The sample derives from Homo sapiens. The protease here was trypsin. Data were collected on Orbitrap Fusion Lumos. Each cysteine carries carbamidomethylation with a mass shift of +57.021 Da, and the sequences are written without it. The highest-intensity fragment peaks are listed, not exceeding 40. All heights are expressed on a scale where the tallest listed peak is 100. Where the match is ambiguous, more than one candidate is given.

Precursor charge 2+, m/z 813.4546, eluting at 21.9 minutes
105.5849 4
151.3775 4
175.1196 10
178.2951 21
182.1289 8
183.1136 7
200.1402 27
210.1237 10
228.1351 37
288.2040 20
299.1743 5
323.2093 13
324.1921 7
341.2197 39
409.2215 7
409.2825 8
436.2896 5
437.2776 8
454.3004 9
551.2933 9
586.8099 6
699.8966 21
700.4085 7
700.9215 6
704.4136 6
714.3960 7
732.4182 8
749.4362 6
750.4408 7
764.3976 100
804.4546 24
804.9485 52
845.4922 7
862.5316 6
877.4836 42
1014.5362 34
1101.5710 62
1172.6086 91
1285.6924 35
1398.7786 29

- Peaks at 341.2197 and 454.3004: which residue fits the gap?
  Taking the difference yields 113.0807, in agreement with leucine or isoleucine (L/I), residue mass 113.0841.

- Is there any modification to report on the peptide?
  No.

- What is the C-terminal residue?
  Arginine [R].

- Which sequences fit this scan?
  QVLIASHLPSYELR
Estimated probability: 99%

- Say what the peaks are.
  175.1196 y1, 200.1402 a2, 210.1237 b2-H2O, 228.1351 b2, 288.2040 y2, 323.2093 b3-H2O, 324.1921 b3-NH3, 341.2197 b3, 409.2215 internal IASH, 436.2896 b4-H2O, 437.2776 b4-NH3, 454.3004 b4, 551.2933 y9²⁺, 586.8099 y10²⁺, 699.8966 y12²⁺, 749.4362 b7, 764.3976 y6, 804.4546 precursor-H2O²⁺, 804.9485 precursor-NH3²⁺, 845.4922 b8-NH3, 877.4836 y7, 1014.5362 y8, 1101.5710 y9, 1172.6086 y10, 1285.6924 y11, 1398.7786 y12

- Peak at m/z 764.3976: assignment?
  At m/z 764.3976: y6, corresponding to the last 6 residues (PSYELR), charge 1+.

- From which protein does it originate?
  Acetyl-CoA carboxylase 1 (ACACA, Q13085), residues 1083 to 1096.